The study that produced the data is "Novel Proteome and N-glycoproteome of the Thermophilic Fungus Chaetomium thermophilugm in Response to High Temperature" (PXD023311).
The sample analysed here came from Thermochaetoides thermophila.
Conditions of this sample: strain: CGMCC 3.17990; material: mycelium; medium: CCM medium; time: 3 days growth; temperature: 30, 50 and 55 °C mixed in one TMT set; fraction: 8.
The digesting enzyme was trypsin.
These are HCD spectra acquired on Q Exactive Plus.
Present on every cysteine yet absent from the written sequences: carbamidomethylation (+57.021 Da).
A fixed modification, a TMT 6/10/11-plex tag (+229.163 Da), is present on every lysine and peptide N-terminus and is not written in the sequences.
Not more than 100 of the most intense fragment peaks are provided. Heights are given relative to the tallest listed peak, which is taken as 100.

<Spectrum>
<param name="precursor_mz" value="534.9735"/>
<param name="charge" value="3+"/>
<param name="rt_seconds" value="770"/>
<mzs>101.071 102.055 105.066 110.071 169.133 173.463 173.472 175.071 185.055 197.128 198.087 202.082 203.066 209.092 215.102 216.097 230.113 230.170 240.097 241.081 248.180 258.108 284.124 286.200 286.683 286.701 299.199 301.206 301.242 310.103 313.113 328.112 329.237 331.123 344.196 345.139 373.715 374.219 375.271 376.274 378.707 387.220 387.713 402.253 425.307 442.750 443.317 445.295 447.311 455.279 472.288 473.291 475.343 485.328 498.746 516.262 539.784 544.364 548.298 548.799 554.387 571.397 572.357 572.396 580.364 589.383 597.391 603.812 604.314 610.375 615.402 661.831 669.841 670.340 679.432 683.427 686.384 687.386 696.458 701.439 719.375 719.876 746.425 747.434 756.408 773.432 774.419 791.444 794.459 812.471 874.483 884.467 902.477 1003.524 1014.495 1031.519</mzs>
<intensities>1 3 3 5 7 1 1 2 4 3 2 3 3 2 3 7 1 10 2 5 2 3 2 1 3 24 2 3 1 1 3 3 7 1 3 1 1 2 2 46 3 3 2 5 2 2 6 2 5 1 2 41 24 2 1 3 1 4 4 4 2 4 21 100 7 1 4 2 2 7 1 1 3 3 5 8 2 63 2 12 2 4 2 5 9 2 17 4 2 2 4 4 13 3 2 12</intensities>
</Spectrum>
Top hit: ATAVDSQEPVK
Estimated confidence: high
Mods: only the fixed ones | Elemental formula: C64[13C]8H121N15[15N]2O23 | Calculated monoisotopic mass: 1601.9030 Da | Share of listed intensity explained: 76% | Bonds covered: 10 of 10 | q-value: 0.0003 | Protein match: TRAM, LAG1 and CLN8 domain-containing protein (CTHT_0003270, G0RZK4) | Species: Chaetomium thermophilum | Residues whose order the peaks leave open: none
Assigned peaks:
- 101.07: immonium Q
- 102.06: immonium E
- 169.13: int. PV-CO
- 175.07: int. DS-CO
- 185.06: int. DS-H2O
- 197.13: int. PV
- 198.09: int. SQ-H2O
- 203.07: int. DS
- 215.10: int. VD
- 216.10: int. SQ
- 230.11: int. QE-CO
- 230.17: whole tag
- 240.10: int. QE-H2O
- 258.11: int. QE
- 286.70: y3++
- 301.21: b1
- 313.11: int. DSQ-H2O
- 331.12: int. DSQ
- 345.14: int. SQE
- 376.27: y1
- 402.25: b2
- 445.30: a3
- 455.28: b3-H2O
- 473.29: b3
- 475.34: y2
- 544.36: a4
- 554.39: y3-H2O
- 572.36: b4
- 572.40: y3
- 683.43: y4-H2O
- 687.39: b5
- 701.44: y4
- 746.43: a6
- 756.41: b6-H2O
- 774.42: b6
- 812.47: y5-NH3
- 874.48: a7
- 884.47: b7-H2O
- 902.48: b7
- 1003.52: a8
- 1014.50: b8-NH3
- 1031.52: b8